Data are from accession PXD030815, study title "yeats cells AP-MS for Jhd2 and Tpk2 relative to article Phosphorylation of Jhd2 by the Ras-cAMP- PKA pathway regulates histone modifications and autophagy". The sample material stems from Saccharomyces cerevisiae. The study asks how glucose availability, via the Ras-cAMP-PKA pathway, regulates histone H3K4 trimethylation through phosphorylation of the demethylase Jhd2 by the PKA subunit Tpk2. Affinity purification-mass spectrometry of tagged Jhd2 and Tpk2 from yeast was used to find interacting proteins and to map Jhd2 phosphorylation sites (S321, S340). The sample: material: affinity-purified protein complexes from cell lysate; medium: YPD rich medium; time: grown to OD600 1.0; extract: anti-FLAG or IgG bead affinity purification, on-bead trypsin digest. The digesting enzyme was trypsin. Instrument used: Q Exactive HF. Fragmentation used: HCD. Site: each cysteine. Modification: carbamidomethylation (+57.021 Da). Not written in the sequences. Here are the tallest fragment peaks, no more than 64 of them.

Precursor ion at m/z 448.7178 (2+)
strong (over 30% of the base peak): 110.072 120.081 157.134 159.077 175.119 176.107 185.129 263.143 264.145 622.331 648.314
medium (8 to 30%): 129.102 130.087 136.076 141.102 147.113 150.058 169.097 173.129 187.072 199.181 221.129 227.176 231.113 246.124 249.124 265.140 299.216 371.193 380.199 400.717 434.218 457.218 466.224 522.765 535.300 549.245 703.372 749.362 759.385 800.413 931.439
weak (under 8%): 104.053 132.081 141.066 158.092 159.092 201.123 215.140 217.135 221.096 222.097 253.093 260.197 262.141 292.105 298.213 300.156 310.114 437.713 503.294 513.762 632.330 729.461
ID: FTVDQMR, 0.99
Mods: none
Monoisotopic mass: 895.4222 Da
Share of listed intensity explained: 26%
Backbone bonds with an ion: 5 of 6
Peak identities:
104.053	immonium M
120.081	immonium F
158.092	y1-NH3
175.119	y1
221.129	a2
231.113	b2-H2O
249.124	b2
434.218	y3
549.245	y4
648.314	y5
749.362	y6